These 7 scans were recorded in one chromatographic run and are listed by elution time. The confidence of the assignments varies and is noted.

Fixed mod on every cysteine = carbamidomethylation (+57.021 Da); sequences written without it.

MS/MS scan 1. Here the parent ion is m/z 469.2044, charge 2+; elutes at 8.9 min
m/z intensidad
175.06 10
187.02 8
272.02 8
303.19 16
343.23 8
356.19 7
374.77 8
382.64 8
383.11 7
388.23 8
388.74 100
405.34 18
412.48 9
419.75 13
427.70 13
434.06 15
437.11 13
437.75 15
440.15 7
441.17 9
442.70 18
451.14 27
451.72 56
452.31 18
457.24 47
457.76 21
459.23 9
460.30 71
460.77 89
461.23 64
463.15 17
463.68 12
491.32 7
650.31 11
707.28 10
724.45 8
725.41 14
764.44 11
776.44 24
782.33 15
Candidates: not identified

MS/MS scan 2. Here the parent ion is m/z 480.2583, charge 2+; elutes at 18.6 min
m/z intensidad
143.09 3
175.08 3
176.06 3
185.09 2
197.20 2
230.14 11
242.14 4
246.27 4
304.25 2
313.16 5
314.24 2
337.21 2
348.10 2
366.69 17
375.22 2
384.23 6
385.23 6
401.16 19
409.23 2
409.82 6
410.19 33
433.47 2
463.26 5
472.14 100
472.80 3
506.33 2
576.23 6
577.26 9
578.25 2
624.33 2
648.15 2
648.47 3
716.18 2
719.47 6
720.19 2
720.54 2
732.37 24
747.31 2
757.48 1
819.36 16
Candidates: none found

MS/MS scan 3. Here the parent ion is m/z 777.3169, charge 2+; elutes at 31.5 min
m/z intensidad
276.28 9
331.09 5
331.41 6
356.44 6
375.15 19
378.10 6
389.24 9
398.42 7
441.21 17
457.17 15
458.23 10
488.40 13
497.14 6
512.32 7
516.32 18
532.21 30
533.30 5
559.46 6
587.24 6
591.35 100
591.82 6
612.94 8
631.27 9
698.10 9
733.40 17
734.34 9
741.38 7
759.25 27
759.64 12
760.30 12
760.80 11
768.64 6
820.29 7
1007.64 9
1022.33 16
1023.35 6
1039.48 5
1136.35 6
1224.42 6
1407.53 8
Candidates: no peptide assigned

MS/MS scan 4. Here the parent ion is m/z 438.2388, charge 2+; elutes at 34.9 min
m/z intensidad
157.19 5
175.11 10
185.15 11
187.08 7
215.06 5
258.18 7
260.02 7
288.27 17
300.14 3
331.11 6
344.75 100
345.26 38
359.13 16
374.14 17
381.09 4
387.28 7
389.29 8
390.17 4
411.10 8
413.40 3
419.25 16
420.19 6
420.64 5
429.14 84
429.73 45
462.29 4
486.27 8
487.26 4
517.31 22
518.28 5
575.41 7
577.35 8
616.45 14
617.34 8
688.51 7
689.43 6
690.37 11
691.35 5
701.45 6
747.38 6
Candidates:
1. GAMVQTLR (confidence 0.95)
Fragment annotation: 429.14 precursor-H2O^2+; 517.31 y4; 374.14 y6^2+; 288.27 y2; 359.13 b4; 616.45 y5; 175.11 y1; 389.29 y3; 260.02 b3; 747.38 y6; 701.45 b7; 157.19 y1-H2O; 518.28 y4 isotope; 487.26 b5

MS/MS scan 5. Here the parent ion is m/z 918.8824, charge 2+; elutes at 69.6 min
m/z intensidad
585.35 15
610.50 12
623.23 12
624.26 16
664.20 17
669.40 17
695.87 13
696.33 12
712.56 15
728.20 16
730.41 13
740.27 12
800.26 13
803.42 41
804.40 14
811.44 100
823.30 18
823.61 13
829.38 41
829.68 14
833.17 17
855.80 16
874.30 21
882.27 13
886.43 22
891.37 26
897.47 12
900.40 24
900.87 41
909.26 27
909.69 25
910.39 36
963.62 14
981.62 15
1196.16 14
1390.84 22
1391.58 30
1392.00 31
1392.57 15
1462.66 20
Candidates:
1. ESNM[+15.9949]YSQASTDGFLDR (confidence 0.80)
Fragment annotation: 910.39 y8; 909.26 b8-H2O; 909.69 precursor-H2O^2+; 823.30 y7; 728.20 b6; 624.26 b5-NH3; 981.62 y9; 623.23 b5-H2O

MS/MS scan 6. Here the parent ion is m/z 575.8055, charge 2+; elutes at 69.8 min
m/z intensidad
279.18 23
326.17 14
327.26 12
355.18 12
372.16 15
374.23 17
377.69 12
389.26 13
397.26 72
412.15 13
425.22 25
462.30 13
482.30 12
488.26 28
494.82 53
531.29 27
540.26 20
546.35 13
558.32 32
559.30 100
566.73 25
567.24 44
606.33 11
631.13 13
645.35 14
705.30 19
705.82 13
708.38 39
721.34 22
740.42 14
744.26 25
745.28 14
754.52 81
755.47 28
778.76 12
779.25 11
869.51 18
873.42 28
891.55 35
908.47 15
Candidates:
1. EITVGYVVDR (confidence 0.95)
Fragment annotation: 708.38 y6; 488.26 y4; 744.26 b7-H2O; 566.73 precursor-H2O^2+; 425.22 b4-H2O; 908.47 y8; 372.16 y3-NH3; 645.35 b6-H2O; 745.28 b7-H2O isotope; 326.17 b3-H2O or y5^2+; 389.26 y3; 482.30 b5-H2O

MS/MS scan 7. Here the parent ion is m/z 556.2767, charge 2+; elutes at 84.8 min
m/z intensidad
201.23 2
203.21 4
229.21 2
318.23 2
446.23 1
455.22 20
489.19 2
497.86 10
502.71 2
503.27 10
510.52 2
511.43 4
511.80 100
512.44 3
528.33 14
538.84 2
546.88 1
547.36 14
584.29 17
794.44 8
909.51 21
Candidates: no confident match

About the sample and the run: Material from Prymnesium parvum was analysed. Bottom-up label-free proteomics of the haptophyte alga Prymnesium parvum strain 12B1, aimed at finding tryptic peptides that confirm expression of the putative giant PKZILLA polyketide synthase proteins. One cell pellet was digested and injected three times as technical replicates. Conditions of this sample: strain: 12B1; material: lyophilized cell pellet; extract: tryptic peptides (urea/SDS lysate). Proteins were cut into peptides with trypsin. Acquisition details: instrument Orbitrap Fusion, fragmentation CID. Low-resolution MS/MS; allow 0.5 m/z on fragment masses.